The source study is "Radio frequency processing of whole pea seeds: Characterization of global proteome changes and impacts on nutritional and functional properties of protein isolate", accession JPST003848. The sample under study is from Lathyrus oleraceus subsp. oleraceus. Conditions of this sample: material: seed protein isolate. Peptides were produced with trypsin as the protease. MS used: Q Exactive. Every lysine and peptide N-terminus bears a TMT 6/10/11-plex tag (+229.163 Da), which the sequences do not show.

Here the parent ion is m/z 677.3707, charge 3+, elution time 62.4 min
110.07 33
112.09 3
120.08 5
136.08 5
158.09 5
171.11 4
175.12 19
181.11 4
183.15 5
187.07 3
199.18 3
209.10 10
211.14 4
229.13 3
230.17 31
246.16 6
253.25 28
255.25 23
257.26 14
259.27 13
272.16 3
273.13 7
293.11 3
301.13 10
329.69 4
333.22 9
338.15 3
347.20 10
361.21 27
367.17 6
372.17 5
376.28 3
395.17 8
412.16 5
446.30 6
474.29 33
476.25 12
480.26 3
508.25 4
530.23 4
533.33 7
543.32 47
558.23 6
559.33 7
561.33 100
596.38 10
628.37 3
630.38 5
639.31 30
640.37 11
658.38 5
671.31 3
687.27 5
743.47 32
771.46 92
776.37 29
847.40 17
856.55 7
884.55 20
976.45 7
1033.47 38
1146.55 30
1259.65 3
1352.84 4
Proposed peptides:
- MLSPLILGEAHYETAR, probability 99%
Formula: C88[13C]4H149N22[15N]O26S; Monoisotopic mass: 2029.0869 Da; Precursor mass error: +1.6 ppm; Matched intensity: 83%; Backbone bonds with an ion: 15 of 15; Neutral mass: 2029.090 Da
Fragment ions:
110.07: immonium H
112.09: immonium R-NH3
136.08: immonium Y
158.09: y1-NH3+
171.11: internal LG
175.12: y1+
181.11: internal AH-CO
183.15: internal PL-CO
187.07: internal GE
209.10: internal AH
211.14: internal PL
229.13: y2-NH3+
230.17: cleaved tag
246.16: y2+
273.13: internal HY-CO
293.11: internal YE
301.13: internal HY
333.22: a1+
338.15: internal EAH
347.20: y3+
361.21: b1+
372.17: internal AHY
395.17: internal GEAH
446.30: a2+
474.29: b2+
476.25: y4+
533.33: a3+
543.32: b3-H2O+
561.33: b3+
630.38: a4+
639.31: y5+
640.37: b4-H2O+
658.38: b4+
743.47: a5+
771.46: b5+
776.37: y6+
847.40: y7+
856.55: a6+
884.55: b6+
976.45: y8+
1033.47: y9+
1146.55: y10+
1259.65: y11+